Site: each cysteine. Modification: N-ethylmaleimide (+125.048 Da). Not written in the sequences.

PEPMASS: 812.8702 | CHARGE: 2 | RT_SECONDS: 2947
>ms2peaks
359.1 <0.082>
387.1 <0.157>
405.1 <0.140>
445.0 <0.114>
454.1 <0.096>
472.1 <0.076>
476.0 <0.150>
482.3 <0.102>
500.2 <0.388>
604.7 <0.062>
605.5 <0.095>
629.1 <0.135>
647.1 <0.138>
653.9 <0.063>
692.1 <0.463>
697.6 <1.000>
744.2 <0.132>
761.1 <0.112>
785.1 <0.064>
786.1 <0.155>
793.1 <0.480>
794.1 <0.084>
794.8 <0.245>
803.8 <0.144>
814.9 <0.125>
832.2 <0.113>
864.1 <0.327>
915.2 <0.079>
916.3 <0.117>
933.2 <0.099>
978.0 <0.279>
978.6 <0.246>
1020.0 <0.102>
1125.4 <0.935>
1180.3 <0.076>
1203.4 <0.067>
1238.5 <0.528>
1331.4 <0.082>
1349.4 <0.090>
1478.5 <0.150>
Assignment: GDDVLFNATSEAEEK
Match probability: 99%
Mods: none
Formula: C68H105N17O29
Calculated mass: 1623.7264 Da
Matched intensity: 65%
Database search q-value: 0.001
Labelled peaks:
| m/z | ion |
|---|---|
| 359.1 | a4 |
| 387.1 | b4 |
| 405.1 | y3 |
| 472.1 | a5 |
| 476.0 | y4 |
| 500.2 | b5 |
| 629.1 | b6-H2O |
| 647.1 | b6 |
| 692.1 | y6 |
| 744.2 | b7-NH3 |
| 761.1 | b7 |
| 793.1 | y7 |
| 794.1 | y7 13C |
| 803.8 | parent-H2O^2 |
| 832.2 | b8 |
| 864.1 | y8 |
| 915.2 | b9-H2O |
| 916.3 | b9-NH3 |
| 933.2 | b9 |
| 1125.4 | y10 |
| 1203.4 | b12-NH3 |
| 1238.5 | y11 |
| 1331.4 | b13-H2O |
| 1349.4 | b13 |
| 1478.5 | b14 |

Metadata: Proteins were proteolysed with trypsin. Spectra were recorded on Orbitrap Fusion Lumos using CID fragmentation. Low-resolution MS/MS; allow 0.5 m/z on fragment masses.